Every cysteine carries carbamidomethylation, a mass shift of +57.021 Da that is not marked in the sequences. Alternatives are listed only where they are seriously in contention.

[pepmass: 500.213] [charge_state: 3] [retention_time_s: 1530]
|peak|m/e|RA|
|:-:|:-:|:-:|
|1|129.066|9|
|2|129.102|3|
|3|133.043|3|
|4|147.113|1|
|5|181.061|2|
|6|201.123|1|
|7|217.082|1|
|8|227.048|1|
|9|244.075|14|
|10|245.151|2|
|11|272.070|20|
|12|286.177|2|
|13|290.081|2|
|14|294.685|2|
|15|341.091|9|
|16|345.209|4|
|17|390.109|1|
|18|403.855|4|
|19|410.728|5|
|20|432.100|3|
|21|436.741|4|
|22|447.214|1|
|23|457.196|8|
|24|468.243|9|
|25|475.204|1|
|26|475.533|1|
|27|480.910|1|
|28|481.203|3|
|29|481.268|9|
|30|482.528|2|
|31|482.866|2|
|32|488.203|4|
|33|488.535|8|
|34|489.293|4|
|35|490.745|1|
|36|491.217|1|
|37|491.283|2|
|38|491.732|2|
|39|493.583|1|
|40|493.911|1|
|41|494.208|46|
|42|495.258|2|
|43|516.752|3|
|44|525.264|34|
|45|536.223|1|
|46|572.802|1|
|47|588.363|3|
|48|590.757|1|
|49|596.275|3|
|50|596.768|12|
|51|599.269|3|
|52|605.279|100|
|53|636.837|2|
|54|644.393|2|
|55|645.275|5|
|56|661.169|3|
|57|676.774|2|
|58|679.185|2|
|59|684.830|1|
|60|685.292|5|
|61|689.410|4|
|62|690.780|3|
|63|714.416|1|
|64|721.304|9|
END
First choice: ECCNDMTVWRK
P(correct): 99%
Runners-up: none
Modified residues: only the fixed ones; Elemental formula: C60H95N19O20S3; Calculated monoisotopic mass: 1497.6163 Da; Bond coverage: 9 of 10; Observed mass: 1497.617 Da; Order taken from the database: W9-R10
Assigned peaks: y1 at 147.113 | y3 at 489.293 | y3++ at 245.151 | y4 at 588.363 | y4++ at 294.685 | y5 at 689.410 | y5++ at 345.209 | y6++ at 410.728 | y7++ at 468.243 | y8++ at 525.264 | y9++ at 605.279 | y9+++ at 403.855 | y10++ at 685.292 | y10+++ at 457.196 | b2 at 290.081 | b5 at 679.185 | y1-H2O at 129.102 | y8-NH3++ at 516.752 | y9-H2O++ at 596.275 | y9-NH3++ at 596.768 | b2-H2O at 272.070 | b3-H2O at 432.100 | b5-H2O at 661.169 | precursor-H2O+++ at 494.208 | int TV at 201.123 | int CND at 390.109 | imm. C(cam) at 133.043

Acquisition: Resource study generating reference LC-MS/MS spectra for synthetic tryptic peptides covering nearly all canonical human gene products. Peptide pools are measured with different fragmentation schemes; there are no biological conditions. The sample: run type: standard. The method of fragmentation was HCD. The peptides are synthetic standards.